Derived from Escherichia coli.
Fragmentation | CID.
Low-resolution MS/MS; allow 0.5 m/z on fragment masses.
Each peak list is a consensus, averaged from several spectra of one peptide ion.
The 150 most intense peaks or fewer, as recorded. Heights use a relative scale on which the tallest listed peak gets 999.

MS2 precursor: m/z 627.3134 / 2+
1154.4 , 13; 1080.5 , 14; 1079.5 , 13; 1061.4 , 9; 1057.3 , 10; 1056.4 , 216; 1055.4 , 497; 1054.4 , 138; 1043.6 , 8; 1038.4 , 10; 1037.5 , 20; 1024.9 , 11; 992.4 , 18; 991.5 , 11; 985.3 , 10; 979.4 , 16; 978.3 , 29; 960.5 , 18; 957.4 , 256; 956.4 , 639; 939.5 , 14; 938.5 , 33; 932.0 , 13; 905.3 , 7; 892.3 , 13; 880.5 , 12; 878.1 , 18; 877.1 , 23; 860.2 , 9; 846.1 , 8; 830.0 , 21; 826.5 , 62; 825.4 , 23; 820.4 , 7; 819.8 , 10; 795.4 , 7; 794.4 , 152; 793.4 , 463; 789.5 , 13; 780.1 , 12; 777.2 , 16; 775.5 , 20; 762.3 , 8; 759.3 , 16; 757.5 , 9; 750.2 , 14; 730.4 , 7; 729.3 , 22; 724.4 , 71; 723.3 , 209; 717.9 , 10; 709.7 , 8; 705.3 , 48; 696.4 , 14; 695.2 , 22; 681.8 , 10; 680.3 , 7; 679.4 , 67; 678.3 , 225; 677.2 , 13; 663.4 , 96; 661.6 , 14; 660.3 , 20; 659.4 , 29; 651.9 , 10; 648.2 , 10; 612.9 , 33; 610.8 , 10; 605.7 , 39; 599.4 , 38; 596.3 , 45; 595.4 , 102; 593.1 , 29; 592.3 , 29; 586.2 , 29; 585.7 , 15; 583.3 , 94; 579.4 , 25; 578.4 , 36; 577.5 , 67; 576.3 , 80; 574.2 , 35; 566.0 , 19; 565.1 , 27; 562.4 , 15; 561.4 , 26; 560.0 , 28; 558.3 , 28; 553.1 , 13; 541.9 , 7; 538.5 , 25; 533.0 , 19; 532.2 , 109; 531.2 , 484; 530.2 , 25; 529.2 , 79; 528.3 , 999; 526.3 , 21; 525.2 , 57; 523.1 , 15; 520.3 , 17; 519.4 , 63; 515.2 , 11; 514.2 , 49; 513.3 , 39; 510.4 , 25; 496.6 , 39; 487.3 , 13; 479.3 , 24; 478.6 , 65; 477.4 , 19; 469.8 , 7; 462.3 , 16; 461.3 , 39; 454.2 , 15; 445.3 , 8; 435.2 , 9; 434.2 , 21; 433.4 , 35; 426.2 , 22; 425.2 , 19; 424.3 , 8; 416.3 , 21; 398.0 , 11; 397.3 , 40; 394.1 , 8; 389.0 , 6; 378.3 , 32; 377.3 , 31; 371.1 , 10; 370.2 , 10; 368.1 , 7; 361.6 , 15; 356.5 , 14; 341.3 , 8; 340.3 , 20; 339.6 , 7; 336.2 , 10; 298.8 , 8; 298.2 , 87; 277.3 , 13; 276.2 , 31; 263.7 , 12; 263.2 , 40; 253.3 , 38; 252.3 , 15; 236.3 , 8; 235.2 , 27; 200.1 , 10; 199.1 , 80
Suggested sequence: VVVYDM[Oxidation]PGTTR [0.99]
PTMs: oxidation on M6; Calculated mass: 1252.6122 Da; Explained intensity: 64%; Backbone bonds with an ion: 8 of 10; Species: Escherichia coli; Order taken from the database: T10-R11
Explained peaks: 199.1 b(2) | 276.2 y(2) | 298.2 b(3) | 377.3 y(3) | 416.3 y(4)-H2O | 434.2 y(4) | 461.3 b(4) | 462.3 b(4) iso1 | 513.3 y(5)-H2O | 514.2 y(5)-NH3 | 515.2 y(5)-NH3 iso1 | 528.3 y(9)^2+ | 531.2 y(5) | 532.2 y(5) iso1 | 558.3 b(5)-H2O | 576.3 b(5) | 678.3 y(6) | 679.4 y(6) iso1 | 705.3 b(6)-H2O | 723.3 b(6) | 724.4 b(6) iso1 | 793.4 y(7) | 794.4 y(7) iso1 | 956.4 y(8) | 957.4 y(8) iso1 | 1037.5 y(9)-H2O | 1055.4 y(9) | 1056.4 y(9) iso1